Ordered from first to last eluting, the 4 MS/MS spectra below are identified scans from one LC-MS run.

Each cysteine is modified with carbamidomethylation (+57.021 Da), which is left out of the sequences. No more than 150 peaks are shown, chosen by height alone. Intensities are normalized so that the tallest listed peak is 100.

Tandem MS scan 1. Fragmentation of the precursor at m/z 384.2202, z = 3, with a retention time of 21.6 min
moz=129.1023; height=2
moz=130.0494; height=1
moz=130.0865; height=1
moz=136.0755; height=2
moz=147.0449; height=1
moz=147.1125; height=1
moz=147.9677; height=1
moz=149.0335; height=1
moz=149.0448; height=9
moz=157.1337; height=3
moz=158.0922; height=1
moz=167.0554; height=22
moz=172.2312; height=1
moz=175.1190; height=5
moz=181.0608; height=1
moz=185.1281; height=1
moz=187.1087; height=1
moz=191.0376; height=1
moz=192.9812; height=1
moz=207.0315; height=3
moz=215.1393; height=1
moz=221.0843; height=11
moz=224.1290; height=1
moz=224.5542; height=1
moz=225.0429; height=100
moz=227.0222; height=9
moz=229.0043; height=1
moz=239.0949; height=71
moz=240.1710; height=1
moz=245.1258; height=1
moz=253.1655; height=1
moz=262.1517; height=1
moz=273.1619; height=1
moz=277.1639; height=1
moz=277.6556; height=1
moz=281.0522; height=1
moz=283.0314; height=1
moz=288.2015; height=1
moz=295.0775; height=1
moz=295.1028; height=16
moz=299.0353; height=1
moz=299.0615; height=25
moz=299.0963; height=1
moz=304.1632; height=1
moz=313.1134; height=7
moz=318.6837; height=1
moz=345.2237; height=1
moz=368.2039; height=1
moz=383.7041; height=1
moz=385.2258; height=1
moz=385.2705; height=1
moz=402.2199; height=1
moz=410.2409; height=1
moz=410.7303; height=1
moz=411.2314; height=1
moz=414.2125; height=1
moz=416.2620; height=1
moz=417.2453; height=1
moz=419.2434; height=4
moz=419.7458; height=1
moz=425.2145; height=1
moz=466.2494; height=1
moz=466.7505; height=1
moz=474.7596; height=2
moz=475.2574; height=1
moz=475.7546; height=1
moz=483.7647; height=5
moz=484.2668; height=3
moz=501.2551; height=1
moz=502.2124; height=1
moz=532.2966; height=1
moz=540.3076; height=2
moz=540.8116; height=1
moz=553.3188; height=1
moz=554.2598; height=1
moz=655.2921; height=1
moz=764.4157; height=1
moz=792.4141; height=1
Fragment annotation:
- 175.12: y1 +R
- 288.20: y2 +L
- 345.22: y3 +G
- 416.26: y4 +A
- 553.32: y5 +H
- 277.16: y5++
- 419.24: y7++ +QR
- 483.76: y8++ +E
- 540.31: y9++ +L
- 185.13: b2 +AL
- 158.09: y1-NH3
- 410.73: y7-NH3++
- 474.76: y8-H2O++
- 157.13: a2
- 411.23: y7-NH3++ M+1
- 419.75: y7++ M+1
- 475.26: y8-H2O++ M+1
- 475.75: y8-H2O++ M+2
- 484.27: y8++ M+1
- 540.81: y9++ M+1
Peptide call: ALEQRHAGLR (very likely)
PTMs: none; Error: +1.8 ppm; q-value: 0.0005; Species: Homo sapiens

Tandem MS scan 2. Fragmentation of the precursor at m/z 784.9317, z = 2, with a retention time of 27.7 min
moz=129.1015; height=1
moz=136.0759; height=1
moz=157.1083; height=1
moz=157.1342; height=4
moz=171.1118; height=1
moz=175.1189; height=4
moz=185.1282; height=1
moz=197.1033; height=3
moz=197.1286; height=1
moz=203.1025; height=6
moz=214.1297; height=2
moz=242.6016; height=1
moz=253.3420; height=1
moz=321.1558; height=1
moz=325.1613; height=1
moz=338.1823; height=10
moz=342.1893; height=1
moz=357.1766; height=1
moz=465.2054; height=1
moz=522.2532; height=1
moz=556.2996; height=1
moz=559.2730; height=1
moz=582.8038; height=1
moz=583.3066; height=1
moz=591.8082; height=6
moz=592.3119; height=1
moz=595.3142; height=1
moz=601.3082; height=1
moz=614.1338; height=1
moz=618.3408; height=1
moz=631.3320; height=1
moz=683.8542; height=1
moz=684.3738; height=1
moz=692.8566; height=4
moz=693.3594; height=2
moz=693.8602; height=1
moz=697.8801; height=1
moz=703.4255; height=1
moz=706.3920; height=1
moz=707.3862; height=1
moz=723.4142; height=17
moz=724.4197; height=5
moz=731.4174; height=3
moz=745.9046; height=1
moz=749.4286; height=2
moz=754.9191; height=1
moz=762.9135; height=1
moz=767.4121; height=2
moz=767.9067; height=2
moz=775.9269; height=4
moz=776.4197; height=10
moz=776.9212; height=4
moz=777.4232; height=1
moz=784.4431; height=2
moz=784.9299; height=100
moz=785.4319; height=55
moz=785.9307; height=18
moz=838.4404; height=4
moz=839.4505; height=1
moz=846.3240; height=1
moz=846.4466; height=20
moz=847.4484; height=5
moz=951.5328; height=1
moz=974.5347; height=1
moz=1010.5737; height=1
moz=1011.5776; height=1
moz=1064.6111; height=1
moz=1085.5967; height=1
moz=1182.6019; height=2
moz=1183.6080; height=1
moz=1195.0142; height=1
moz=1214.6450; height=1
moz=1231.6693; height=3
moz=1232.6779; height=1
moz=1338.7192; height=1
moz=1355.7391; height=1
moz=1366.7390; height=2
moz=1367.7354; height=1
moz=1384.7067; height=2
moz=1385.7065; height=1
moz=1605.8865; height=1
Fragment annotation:
- 175.12: y1 +R
- 338.18: y2 +Y
- 595.31: y4 +KE
- 723.41: y5 +K
- 838.44: y6 +D
- 951.53: y7 +L
- 1064.61: y8 +L
- 1355.74: y10 +QY
- 214.13: b2 +GR
- 342.19: b3 +Q
- 618.34: b5 +YL
- 731.42: b6 +L
- 846.45: b7 +D
- 974.53: b8 +K
- 1231.67: b10 +KE
- 697.88: b11++ +Y
- 157.11: y1-H2O
- 321.16: y2-NH3
- 706.39: y5-NH3
- 1338.72: y10-NH3
- 197.10: b2-NH3
- 325.16: b3-NH3
- 601.31: b5-NH3
- 1085.60: b9-NH3
- 1214.65: b10-NH3
- 703.43: a6
- 775.93: parent-H2O++
- 776.42: parent-NH3++
- 784.93: parent++
- 136.08: imm Y
- 724.42: y5 M+1
- 776.92: parent-NH3++ M+1
- 777.42: parent-NH3++ M+2
- 785.43: parent++ M+1
- 785.93: parent++ M+2
- 839.45: y6 M+1
- 847.45: b7 M+1
- 1232.68: b10 M+1
Peptide call: GRQYLLDKKEYR (near certain)
PTMs: none; Error: +1.1 ppm; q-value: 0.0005; Species: Homo sapiens

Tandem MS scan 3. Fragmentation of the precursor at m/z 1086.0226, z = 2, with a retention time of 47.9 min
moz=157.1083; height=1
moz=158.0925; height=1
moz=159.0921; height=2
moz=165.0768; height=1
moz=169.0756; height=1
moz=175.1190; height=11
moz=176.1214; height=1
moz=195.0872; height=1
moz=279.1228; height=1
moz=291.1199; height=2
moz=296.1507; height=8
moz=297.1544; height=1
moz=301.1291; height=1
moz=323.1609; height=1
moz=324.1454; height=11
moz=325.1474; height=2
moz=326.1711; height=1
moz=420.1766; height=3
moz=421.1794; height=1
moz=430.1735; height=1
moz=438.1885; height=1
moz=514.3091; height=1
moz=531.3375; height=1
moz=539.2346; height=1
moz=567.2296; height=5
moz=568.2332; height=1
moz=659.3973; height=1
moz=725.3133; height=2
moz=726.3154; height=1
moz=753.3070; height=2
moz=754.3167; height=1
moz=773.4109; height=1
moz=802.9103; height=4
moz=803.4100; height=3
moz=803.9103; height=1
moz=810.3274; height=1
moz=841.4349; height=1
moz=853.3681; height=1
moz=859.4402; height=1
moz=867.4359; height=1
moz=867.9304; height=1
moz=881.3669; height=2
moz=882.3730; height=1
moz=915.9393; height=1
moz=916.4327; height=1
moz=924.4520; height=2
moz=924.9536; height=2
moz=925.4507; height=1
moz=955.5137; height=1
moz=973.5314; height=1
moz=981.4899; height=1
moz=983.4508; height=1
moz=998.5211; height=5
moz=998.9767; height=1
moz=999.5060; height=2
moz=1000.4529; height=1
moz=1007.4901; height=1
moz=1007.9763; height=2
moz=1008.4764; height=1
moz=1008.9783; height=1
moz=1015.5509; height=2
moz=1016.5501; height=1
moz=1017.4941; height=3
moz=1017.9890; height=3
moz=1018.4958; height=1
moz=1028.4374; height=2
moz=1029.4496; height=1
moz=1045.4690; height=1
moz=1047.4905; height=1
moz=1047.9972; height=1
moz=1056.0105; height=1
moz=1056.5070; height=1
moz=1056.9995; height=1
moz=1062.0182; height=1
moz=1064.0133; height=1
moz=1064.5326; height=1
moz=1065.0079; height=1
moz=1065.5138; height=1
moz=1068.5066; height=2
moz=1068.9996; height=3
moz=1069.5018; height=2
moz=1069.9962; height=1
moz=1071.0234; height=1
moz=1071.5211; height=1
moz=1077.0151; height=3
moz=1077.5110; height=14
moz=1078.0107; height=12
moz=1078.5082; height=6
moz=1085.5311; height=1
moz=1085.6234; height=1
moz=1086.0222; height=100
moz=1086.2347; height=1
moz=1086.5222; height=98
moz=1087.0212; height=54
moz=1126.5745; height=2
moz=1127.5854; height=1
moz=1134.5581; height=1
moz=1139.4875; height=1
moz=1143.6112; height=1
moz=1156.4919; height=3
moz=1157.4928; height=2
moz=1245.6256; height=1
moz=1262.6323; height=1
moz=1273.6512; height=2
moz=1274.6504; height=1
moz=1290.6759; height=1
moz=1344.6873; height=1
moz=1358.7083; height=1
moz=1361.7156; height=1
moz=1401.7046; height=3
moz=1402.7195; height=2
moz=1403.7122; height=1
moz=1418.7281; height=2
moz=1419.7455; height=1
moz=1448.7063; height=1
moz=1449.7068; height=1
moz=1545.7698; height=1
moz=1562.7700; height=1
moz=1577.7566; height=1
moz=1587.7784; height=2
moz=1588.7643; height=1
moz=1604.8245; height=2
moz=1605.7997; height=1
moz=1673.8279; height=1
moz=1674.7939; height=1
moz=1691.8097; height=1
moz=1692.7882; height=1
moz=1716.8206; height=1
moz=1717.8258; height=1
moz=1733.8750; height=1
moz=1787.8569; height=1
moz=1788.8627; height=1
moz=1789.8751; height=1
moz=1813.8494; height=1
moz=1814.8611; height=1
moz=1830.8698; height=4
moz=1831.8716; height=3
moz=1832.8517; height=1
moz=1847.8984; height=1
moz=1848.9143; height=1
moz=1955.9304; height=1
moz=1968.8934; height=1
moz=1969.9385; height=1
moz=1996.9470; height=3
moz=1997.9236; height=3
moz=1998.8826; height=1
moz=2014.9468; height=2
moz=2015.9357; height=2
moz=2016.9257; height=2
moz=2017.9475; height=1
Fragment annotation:
- 175.12: y1 +R
- 531.34: y4 +SLR
- 659.40: y5 +Q
- 1015.55: y8 +PQM
- 1143.61: y9 +Q
- 1290.68: y10 +F
- 1361.72: y11 +A
- 1418.73: y12 +G
- 1604.82: y13 +W
- 802.91: y13++
- 1733.88: y14 +E
- 867.44: y14++
- 1847.90: y15 +N
- 924.45: y15++
- 1017.49: y16++ +W
- 324.15: b2 +HW
- 438.19: b3 +N
- 567.23: b4 +E
- 753.31: b5 +W
- 810.33: b6 +G
- 881.37: b7 +A
- 1028.44: b8 +F
- 1156.49: b9 +Q
- 1996.95: b16
- 998.98: b16++
- 157.11: y1-H2O
- 158.09: y1-NH3
- 514.31: y4-NH3
- 773.41: y6-NH3
- 998.52: y8-NH3
- 1126.57: y9-NH3
- 1273.65: y10-NH3
- 1344.69: y11-NH3
- 1401.70: y12-NH3
- 1587.78: y13-NH3
- 1716.82: y14-NH3
- 1830.87: y15-NH3
- 915.94: y15-NH3++
- 2016.93: y16-NH3
- 420.18: b3-H2O
- 1139.49: b9-NH3
- 296.15: a2
- 539.23: a4
- 725.31: a5
- 1077.02: parent-H2O++
- 1077.51: parent-NH3++
- 1086.02: parent++
- 301.13: internal WN
- 430.17: internal WNE
- 159.09: imm W
- 176.12: y1 M+1
- 297.15: a2 M+1
- 325.15: b2 M+1
- 421.18: b3-H2O M+1
- 568.23: b4 M+1
- 726.32: a5 M+1
- 754.32: b5 M+1
- 803.41: y13++ M+1
- 803.91: y13++ M+2
- 867.93: y14++ M+1
- 882.37: b7 M+1
- 916.43: y15-NH3++ M+1
- 924.95: y15++ M+1
- 925.45: y15++ M+2
- 1016.55: y8 M+1
- 1017.99: y16++ M+1
- 1018.50: y16++ M+2
- 1029.45: b8 M+1
- 1078.01: parent-NH3++ M+1
- 1078.51: parent-NH3++ M+2
- 1086.52: parent++ M+1
- 1087.02: parent++ M+2
- 1127.59: y9-NH3 M+1
- 1157.49: b9 M+1
- 1274.65: y10-NH3 M+1
- 1402.72: y12-NH3 M+1
- 1403.71: y12-NH3 M+2
- 1717.83: y14-NH3 M+1
- 1831.87: y15-NH3 M+1
- 1848.91: y15 M+1
Peptide call: HWNEWGAFQPQMQSLRR (near certain)
PTMs: none; Error: +1.3 ppm; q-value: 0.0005; Species: Homo sapiens

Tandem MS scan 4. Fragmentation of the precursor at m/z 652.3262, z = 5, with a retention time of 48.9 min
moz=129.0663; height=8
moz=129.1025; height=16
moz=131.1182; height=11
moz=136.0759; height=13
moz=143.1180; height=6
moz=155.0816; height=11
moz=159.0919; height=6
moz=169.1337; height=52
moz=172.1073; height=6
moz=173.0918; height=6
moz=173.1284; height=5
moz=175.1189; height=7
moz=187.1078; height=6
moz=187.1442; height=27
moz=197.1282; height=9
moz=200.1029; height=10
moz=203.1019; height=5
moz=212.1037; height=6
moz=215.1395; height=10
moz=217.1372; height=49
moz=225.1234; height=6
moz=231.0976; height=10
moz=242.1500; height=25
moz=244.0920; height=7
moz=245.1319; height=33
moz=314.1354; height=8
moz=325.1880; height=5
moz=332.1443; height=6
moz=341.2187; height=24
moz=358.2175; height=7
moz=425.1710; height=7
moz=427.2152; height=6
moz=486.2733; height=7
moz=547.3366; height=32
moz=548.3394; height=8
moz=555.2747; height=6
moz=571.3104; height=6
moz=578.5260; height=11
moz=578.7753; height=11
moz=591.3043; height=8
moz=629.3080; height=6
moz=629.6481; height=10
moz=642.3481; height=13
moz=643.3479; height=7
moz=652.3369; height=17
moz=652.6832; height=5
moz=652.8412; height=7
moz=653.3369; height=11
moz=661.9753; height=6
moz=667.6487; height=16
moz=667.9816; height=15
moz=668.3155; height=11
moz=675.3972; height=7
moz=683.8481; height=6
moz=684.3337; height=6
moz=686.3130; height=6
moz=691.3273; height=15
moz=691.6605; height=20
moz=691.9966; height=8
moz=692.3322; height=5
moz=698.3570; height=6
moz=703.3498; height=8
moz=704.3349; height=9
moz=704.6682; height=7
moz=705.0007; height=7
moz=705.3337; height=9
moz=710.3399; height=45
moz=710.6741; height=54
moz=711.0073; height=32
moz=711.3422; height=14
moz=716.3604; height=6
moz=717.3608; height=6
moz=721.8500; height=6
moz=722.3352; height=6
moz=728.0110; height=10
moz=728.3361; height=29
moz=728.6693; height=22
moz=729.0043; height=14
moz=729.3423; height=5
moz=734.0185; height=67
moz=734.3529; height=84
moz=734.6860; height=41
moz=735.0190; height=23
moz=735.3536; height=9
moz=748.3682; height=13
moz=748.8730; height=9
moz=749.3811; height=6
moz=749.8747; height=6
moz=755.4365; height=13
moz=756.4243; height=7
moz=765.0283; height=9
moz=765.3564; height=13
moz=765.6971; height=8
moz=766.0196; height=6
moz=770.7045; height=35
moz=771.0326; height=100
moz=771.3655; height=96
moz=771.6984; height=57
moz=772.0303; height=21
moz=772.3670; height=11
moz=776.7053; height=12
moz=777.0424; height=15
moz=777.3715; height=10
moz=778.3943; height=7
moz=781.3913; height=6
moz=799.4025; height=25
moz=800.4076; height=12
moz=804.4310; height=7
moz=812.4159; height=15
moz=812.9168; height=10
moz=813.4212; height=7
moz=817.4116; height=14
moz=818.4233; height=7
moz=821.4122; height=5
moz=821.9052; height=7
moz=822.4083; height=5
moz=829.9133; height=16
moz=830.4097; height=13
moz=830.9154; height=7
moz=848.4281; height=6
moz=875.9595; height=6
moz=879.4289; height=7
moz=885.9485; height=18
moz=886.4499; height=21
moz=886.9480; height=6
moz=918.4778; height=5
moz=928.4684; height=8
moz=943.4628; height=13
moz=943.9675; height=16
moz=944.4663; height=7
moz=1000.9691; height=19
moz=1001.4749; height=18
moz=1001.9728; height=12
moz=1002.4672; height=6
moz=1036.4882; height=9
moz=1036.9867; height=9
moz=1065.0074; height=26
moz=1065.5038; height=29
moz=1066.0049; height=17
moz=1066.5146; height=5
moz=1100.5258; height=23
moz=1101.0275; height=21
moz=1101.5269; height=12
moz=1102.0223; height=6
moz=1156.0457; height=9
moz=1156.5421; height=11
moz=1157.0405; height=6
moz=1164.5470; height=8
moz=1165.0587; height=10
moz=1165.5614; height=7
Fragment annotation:
- 547.34: y4
- 675.40: y5 +Q
- 804.43: y6 +E
- 918.48: y7 +N
- 683.85: y10++ +RYE
- 748.37: y11++ +E
- 812.42: y12++ +K
- 885.95: y13++ +F
- 943.46: y14++ +D
- 629.31: y14+++
- 1000.97: y15++ +D
- 667.65: y15+++
- 1036.49: y16++ +A
- 691.33: y16+++
- 1065.01: y17++ +G
- 710.34: y17+++
- 1100.53: y18++ +A
- 734.02: y18+++
- 1164.55: y19++ +Q
- 776.71: y19+++
- 245.13: b2 +LM
- 358.22: b3 +L
- 486.27: b4 +Q
- 716.36: b6 +TE
- 817.41: b7 +T
- 129.10: y1-H2O
- 1156.05: y19-NH3++
- 698.36: b6-H2O
- 799.40: b7-H2O
- 217.14: a2
- 129.07: internal AG
- 172.11: internal QA-CO
- 187.14: internal TI-CO
- 197.13: internal TI-H2O
- 200.10: internal QA
- 203.10: internal TE-CO
- 215.14: internal TI
- 231.10: internal TE
- 242.15: internal LQ
- 244.09: internal EN
- 314.14: internal TET-H2O
- 332.14: internal TET
- 136.08: imm Y
- 548.34: y4 M+1
- 629.65: y14+++ M+1
- 667.98: y15+++ M+1
- 668.32: y15+++ M+2
- 691.66: y16+++ M+1
- 692.00: y16+++ M+2
- 692.33: y16+++ M+3
- 710.67: y17+++ M+1
- 711.01: y17+++ M+2
- 711.34: y17+++ M+3
- 734.35: y18+++ M+1
- 734.69: y18+++ M+2
- 735.02: y18+++ M+3
- 748.87: y11++ M+1
- 749.38: y11++ M+2
- 777.04: y19+++ M+1
- 777.37: y19+++ M+2
- 800.41: b7-H2O M+1
- 812.92: y12++ M+1
- 813.42: y12++ M+2
- 886.45: y13++ M+1
- 886.95: y13++ M+2
- 943.97: y14++ M+1
- 944.47: y14++ M+2
- 1001.47: y15++ M+1
- 1001.97: y15++ M+2
- 1002.47: y15++ M+3
- 1036.99: y16++ M+1
- 1065.50: y17++ M+1
- 1066.00: y17++ M+2
- 1066.51: y17++ M+3
- 1101.03: y18++ M+1
- 1101.53: y18++ M+2
- 1102.02: y18++ M+3
- 1156.54: y19-NH3++ M+1
- 1157.04: y19-NH3++ M+2
- 1165.06: y19++ M+1
- 1165.56: y19++ M+2
Peptide call: LMLQTETIQAGADDFKERYENEQPFRK (near certain)
PTMs: none; Error: +3.8 ppm; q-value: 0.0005; Species: Homo sapiens

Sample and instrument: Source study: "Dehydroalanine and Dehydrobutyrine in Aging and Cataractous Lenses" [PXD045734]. Species sampled: Homo sapiens. Experimental condition: material: lens fiber cells; extract: urea-insoluble fraction; lens region: cortex. Digested with trypsin. Data were collected with HCD fragmentation on Q Exactive.